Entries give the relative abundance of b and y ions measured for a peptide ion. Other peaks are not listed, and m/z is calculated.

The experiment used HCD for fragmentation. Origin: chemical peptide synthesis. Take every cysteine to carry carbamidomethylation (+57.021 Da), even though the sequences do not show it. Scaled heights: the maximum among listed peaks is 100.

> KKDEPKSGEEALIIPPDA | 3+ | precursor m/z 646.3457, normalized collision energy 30
	129.1022; 6 "b2(2+)"
	205.0819; 1 "y2"
	257.1972; 1 "b2"
	302.1347; 23 "y3"
	372.2242; 1 "b3"
	399.1874; 100 "y4"
	501.2667; 3 "b4"
	512.2715; 2 "y5"
	564.7802; 1 "b10(2+)"
	598.3195; 1 "b5"
	600.2988; 6 "b11(2+)"
	656.8408; 38 "b12(2+)"
	713.3828; 49 "b13(2+)"
	726.4145; 1 "b6"
	769.9249; 26 "b14(2+)"
	813.4465; 1 "b7"
	818.4512; 2 "b15(2+)"
	999.5106; 1 "b9"
	1128.5531; 1 "b10"
	1199.5902; 1 "b11"
	1312.6743; 2 "b12"
	1425.7584; 1 "b13"

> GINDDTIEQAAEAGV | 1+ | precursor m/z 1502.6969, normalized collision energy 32
	171.1128; 17 "b2"
	400.1827; 83 "b4"
	515.2096; 37 "b5"
	616.2573; 100 "b6"
	729.3414; 58 "b7"

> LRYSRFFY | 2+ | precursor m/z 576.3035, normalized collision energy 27
	182.0812; 39 "y1"
	270.1924; 18 "b2"
	329.1496; 15 "y2"
	338.6981; 31 "b5(2+)"
	485.7665; 43 "b7(2+)"
	519.7614; 16 "y7(2+)"
	719.3511; 9 "y5"
	882.4145; 100 "y6"

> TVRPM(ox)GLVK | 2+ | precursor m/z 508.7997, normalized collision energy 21
	147.1128; 59 "y1"
	201.1234; 4 "b2"
	246.1812; 26 "y2"
	357.2245; 14 "b3"
	386.2127; 24 "b7(2+)"
	435.7469; 16 "b8(2+)"
	658.3341; 7 "b6"
	660.3749; 9 "y6"
	771.4182; 49 "b7"
	870.4866; 100 "b8"

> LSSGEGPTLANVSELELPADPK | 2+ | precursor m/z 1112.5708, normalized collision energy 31
	147.1128; 6 "y1"
	201.1234; 2 "b2"
	244.1656; 98 "y2"
	345.1768; 1 "b4"
	359.1925; 6 "y3"
	430.2296; 1 "y4"
	474.2195; 4 "b5"
	527.2824; 100 "y5"
	531.2409; 3 "b6"
	628.2937; 1 "b7"
	640.3665; 24 "y6"
	656.3432; 1 "y12(2+)"
	729.3414; 6 "b8"
	769.4091; 10 "y7"
	842.4254; 5 "b9"
	847.4540; 3 "y16(2+)"
	875.9647; 1 "y17(2+)"
	882.4931; 7 "y8"
	913.4625; 3 "b10"
	940.4860; 1 "y18(2+)"
	968.9968; 1 "y19(2+)"
	1011.5357; 5 "y9"
	1027.5055; 2 "b11"
	1098.5677; 25 "y10"
	1126.5739; 4 "b12"
	1197.6361; 9 "y11"
	1213.6060; 1 "b13"
	1311.6791; 16 "y12"
	1342.6486; 1 "b14"
	1382.7162; 22 "y13"
	1455.7325; 1 "b15"
	1495.8003; 5 "y14"
	1584.7751; 1 "b16"
	1596.8479; 2 "y15"
	1693.9006; 5 "y16"
	1697.8593; 1 "b17"
	1750.9221; 3 "y17"

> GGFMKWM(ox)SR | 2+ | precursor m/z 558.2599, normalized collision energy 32
	115.0502; 3 "b2"
	175.1190; 19 "y1"
	262.1186; 99 "b3"
	262.1510; 14 "y2"
	362.1840; 24 "y5(2+)"
	393.1591; 9 "b4"
	409.1864; 21 "y3"
	427.7042; 33 "y6(2+)"
	501.2384; 20 "y7(2+)"
	529.7491; 12 "y8(2+)"
	595.2657; 100 "y4"
	707.3334; 13 "b6"
	723.3607; 68 "y5"
	854.4011; 33 "y6"

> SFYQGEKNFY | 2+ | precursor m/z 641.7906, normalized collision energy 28
	182.0812; 66 "y1"
	235.1077; 74 "b2"
	329.1496; 25 "y2"
	398.1711; 21 "b3"
	420.6980; 3 "b7(2+)"
	443.1925; 7 "y3"
	477.7194; 5 "b8(2+)"
	524.7404; 17 "y8(2+)"
	526.2296; 7 "b4"
	551.2536; 7 "b9(2+)"
	571.2875; 23 "y4"
	583.2511; 3 "b5"
	700.3301; 8 "y5"
	712.2937; 9 "b6"
	757.3515; 100 "y6"
	840.3887; 14 "b7"
	885.4101; 31 "y7"
	954.4316; 59 "b8"
	1048.4734; 70 "y8"
	1101.5000; 31 "b9"

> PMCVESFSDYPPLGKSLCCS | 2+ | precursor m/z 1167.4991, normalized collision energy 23
	229.1005; 5 "b2"
	266.0805; 7 "y2"
	389.1312; 18 "b3"
	426.1112; 15 "y3"
	488.1996; 15 "b4"
	539.1953; 2 "y4"
	617.2422; 19 "b5"
	626.2272; 5 "y5"
	704.2742; 8 "b6"
	754.3222; 4 "y6"
	811.3437; 22 "y7"
	851.3427; 5 "b7"
	898.4052; 2 "b16(2+)"
	924.4277; 3 "y8"
	938.3746; 4 "b8"
	1021.4805; 14 "y9"
	1034.9625; 5 "b18(2+)"
	1053.4016; 21 "b9"
	1114.9778; 4 "b19(2+)"
	1118.5333; 100 "y10"
	1216.4650; 27 "b10"
	1281.5966; 22 "y11"
	1313.5177; 3 "b11"
	1396.6235; 6 "y12"
	1483.6555; 14 "y13"
	1523.6545; 4 "b13"
	1580.6760; 1 "b14"
	1630.7240; 4 "y14"
	1708.7710; 1 "b15"
	1717.7560; 6 "y15"
	1795.8030; 2 "b16"
	1846.7986; 4 "y16"
	1908.8871; 3 "b17"
	1945.8671; 2 "y17"